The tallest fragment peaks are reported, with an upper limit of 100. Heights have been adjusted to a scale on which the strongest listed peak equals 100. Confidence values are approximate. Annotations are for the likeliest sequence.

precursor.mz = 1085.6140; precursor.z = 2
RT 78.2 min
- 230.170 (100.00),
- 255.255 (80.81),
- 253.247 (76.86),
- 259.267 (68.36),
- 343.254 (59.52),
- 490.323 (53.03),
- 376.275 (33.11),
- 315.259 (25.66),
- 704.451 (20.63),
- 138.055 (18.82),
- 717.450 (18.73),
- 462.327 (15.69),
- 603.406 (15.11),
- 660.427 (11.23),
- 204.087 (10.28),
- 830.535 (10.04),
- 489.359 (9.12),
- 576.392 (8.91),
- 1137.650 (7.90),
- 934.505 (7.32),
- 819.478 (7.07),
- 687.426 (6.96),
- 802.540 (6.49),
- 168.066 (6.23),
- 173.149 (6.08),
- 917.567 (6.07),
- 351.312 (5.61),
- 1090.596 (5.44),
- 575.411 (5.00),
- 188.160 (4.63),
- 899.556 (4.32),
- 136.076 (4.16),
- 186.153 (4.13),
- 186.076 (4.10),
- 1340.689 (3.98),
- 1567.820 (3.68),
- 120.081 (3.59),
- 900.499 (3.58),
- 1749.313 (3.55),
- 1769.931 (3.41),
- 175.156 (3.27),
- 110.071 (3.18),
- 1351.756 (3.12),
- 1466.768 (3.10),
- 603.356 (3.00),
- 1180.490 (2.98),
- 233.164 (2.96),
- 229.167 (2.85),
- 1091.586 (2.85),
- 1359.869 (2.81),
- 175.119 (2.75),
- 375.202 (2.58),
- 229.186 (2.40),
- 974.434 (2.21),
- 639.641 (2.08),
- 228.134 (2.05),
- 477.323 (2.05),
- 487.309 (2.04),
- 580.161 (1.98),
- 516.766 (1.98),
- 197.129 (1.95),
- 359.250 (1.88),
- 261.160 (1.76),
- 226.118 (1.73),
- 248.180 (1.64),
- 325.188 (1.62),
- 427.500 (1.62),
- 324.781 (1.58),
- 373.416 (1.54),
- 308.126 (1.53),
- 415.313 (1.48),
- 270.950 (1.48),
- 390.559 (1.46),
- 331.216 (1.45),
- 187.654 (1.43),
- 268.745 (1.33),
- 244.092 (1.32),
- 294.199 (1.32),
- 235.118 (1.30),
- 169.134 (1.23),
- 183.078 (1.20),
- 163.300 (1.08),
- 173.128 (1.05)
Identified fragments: {"376.275": "y1", "489.359": "y2", "576.392": "y3", "704.451": "y4", "819.478": "y5", "934.505": "y6", "1090.596": "y8", "1340.689": "y10", "1567.820": "y13", "343.254": "b1", "490.323": "b2", "603.406": "b3", "660.427": "b4", "717.450": "b5", "830.535": "b6", "917.567": "b7", "1137.650": "b9", "1351.756": "b11", "1466.768": "b12", "359.250": "y1-NH3", "687.426": "y4-NH3", "899.556": "b7-H2O", "315.259": "a1", "462.327": "a2", "575.411": "a3", "802.540": "a6", "228.134": "int IGG", "233.164": "int FI-CO", "244.092": "int DQ", "261.160": "int FI", "308.126": "int SYG", "375.202": "int FIGG", "120.081": "immonium F", "136.076": "immonium Y", "230.170": "intact tag"}
Candidates:
  [TMT6plex]-LFIGGLSYGVDDQSLK[TMT6plex] 0.99
Theoretical neutral mass: 2169.2087 Da; Precursor error: +2.2 ppm; Intensity explained: 57%; Backbone bonds with an ion: 15 of 15; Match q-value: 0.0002; Protein: Glycine-rich RNA-binding protein (KIW84_052975, P93486); Location: 38-53; Organism: Pisum sativum; Measured neutral mass: 2169.213 Da

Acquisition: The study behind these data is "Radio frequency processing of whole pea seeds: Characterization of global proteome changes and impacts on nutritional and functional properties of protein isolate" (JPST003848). Sample source (organism): Lathyrus oleraceus subsp. oleraceus. Yellow pea seeds were treated with radio frequency processing and the protein isolate was analysed by TMT-labelled global proteomics. Runs are fractions of two TMT plexes; the mixed conditions are labelled within each run. Sample conditions: material: seed protein isolate. The peptides result from digestion with trypsin. These spectra were measured on Q Exactive.